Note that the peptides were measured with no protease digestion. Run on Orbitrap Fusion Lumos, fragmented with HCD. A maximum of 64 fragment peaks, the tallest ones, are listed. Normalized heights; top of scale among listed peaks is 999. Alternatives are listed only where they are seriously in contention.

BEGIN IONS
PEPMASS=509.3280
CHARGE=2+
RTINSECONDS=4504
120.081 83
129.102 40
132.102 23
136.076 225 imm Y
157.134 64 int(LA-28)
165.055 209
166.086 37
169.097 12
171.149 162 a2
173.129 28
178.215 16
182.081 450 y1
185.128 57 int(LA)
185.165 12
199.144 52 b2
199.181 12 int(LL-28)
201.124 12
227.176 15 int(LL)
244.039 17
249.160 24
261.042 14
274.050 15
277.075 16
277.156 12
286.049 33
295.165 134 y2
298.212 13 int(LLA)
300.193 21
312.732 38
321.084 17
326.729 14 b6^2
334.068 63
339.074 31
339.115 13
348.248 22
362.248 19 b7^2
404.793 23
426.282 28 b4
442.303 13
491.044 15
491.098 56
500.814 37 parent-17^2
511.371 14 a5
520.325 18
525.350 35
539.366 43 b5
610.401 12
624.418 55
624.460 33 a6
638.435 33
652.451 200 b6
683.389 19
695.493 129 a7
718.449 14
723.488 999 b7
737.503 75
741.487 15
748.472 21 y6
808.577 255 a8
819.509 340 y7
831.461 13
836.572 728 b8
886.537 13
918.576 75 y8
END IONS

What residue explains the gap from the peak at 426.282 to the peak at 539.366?
Observed difference: 113.084. Matching residue: leucine or isoleucine (L/I). Residue mass: 113.084.

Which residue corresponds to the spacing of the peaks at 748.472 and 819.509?
Gap of 71.037 observed, consistent with residue mass 71.037 for alanine (A).

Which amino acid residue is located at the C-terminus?
Y, tyrosine.

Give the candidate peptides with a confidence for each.
VVARLLALY (prob. 99%)
Probably mixed in: YLSKIIPAL [z=2] - y1 132.102, b2 277.156, y3 300.193, b6 718.449, y7 741.487, b8 886.537